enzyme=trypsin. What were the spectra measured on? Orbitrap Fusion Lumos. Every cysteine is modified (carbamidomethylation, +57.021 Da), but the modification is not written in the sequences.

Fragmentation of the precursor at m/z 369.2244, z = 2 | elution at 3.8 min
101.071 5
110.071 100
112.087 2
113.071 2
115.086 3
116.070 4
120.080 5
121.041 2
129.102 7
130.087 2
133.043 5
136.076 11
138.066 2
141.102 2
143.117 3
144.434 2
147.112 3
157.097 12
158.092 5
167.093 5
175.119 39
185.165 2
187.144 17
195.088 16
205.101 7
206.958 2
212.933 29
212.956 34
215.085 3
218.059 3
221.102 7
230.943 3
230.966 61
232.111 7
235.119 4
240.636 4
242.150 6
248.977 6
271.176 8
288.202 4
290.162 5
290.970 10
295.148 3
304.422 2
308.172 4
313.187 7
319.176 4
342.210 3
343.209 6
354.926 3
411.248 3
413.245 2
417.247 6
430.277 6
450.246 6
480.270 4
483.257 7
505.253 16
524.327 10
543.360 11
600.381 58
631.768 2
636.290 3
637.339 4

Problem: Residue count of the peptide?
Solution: Residue count: 7.

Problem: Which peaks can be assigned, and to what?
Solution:
y1: 175.119
y2: 288.202
y4: 430.277
y5: 543.360
y6: 600.381
b2: 195.088
b3: 308.172
b5: 450.246
y1-NH3: 158.092
y2-NH3: 271.176
y3-NH3: 342.210
b3-H2O: 290.162
a2: 167.093
internal GIA: 242.150
internal GIAA: 313.187
H immonium: 110.071
R-NH3 immonium: 112.087

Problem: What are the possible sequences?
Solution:
1) HGIAAIR [85%]
2) HGLAALR [10%]
I/L variants: identical fragment masses.

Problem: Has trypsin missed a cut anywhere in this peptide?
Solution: The peptide contains none.